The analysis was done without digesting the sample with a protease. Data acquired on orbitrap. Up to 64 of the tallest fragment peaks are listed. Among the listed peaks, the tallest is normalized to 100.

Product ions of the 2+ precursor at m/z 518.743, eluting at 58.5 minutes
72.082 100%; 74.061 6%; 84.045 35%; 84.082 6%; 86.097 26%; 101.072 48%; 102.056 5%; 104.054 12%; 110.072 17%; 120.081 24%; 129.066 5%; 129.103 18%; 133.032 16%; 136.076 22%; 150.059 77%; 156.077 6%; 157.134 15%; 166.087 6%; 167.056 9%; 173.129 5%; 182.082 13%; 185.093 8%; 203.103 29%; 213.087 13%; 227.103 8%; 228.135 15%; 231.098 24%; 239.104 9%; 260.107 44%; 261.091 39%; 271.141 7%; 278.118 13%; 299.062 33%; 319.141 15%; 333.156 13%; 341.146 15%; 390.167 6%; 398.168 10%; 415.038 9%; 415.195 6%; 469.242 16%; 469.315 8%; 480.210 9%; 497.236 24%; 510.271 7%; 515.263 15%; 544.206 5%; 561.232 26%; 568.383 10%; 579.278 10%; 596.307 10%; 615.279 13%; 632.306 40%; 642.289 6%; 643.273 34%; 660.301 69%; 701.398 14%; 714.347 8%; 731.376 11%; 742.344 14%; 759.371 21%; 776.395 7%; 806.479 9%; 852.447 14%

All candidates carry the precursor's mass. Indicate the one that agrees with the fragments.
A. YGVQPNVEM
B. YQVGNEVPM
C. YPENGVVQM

C; YPENGVVQM. Matched fragment ions of the b and y series: 1 for A, 1 for B and 6 for C.

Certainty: 0.99
Ions assigned: y1 (150.059); y2 (278.118); b3 (390.167); b5 (561.232); b6 (660.301); b7 (759.371); y2-H2O (260.107); y2-NH3 (261.091); b5-NH3 (544.206); b6-H2O (642.289); b6-NH3 (643.273); b7-NH3 (742.344); a6 (632.306); a7 (731.376); internal NGV (271.141); internal PEN (341.146); internal PENG (398.168); internal PENGV (497.236); internal PENGVV (596.307); V immonium (72.082); E-H2O immonium (84.045); Q immonium (101.072); E immonium (102.056); M immonium (104.054); Y immonium (136.076)